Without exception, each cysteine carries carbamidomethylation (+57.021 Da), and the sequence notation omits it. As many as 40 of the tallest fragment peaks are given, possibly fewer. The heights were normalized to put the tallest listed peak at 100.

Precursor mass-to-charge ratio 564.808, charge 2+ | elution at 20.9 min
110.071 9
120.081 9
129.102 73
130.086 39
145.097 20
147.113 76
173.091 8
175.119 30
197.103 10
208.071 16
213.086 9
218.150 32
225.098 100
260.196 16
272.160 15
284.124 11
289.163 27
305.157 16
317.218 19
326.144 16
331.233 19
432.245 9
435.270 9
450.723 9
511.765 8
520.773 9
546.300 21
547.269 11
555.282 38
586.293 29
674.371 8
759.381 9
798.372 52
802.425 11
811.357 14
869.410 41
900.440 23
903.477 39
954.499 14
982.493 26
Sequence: RSEAAAPDALK
P(correct): 90%
Chemical formula: C47H81N15O17; Theoretical neutral mass: 1127.5935 Da; Intensity explained: 43%; Backbone bonds with an ion: 4 of 10; Observed mass: 1127.601 Da
Annotation:
129.102 → y1-H2O
130.086 → y1-NH3
147.113 → y1
260.196 → y2
272.160 → y5 2+
284.124 → internal APD
331.233 → y3
586.293 → b6
798.372 → b8
869.410 → b9
954.499 → a10
982.493 → b10

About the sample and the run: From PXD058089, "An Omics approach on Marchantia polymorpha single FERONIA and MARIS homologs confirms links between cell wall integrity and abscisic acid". The biological source of the sample is Marchantia polymorpha. Conditions of this sample: run type: fraction series; material: thallus with rhizoids; pooled conditions: Tak-1, Tak-2, Mpfer-1, Mpmri-1; extract: strong cation exchange fractionation; fraction: SCX fraction 7. The digest was prepared with trypsin. Fragment spectra were generated by HCD and measured on Q Exactive Plus.